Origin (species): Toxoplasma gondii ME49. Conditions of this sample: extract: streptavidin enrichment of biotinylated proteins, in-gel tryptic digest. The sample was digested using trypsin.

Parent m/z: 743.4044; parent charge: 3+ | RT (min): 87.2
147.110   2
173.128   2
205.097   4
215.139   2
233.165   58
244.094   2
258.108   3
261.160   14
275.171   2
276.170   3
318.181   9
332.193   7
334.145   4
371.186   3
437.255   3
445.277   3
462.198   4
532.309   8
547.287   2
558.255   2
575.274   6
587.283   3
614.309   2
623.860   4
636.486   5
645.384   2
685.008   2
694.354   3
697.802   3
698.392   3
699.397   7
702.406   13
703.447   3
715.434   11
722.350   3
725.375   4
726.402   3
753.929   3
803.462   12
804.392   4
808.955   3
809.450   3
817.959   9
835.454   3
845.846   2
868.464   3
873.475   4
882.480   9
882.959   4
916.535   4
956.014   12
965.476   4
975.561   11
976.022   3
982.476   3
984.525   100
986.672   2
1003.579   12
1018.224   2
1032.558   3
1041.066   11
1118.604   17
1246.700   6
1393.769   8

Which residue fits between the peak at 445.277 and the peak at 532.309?
With a residue mass of 87.032, serine (S) matches the gap of 87.032.

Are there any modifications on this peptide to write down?
Yes; deamidation on N10.

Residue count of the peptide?
A total of 21 residues.

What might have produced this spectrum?
  FLGFEQIFKN(deam)SLTGLSIGGAK | near certain

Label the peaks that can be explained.
275.171 is y3 | 332.193 is y4 | 445.277 is y5 | 532.309 is y6 | 803.462 is y9 | 1003.579 is y11 | 1118.604 is y12 | 1246.700 is y13 | 1393.769 is y14 | 753.929 is y15^2 | 817.959 is y16^2 | 882.480 is y17^2 | 956.014 is y18^2 | 984.525 is y19^2 | 1041.066 is y20^2 | 261.160 is b2 | 318.181 is b3 | 722.350 is b6 | 808.955 is y16-H2O^2 | 809.450 is y16-NH3^2 | 873.475 is y17-H2O^2 | 965.476 is b8-NH3 | 547.287 is b9-NH3^2 | 233.165 is a2 | 694.354 is a6 | 205.097 is internal-GF | 215.139 is internal-LT | 258.108 is internal-EQ | 276.170 is internal-FK | 462.198 is internal-GFEQ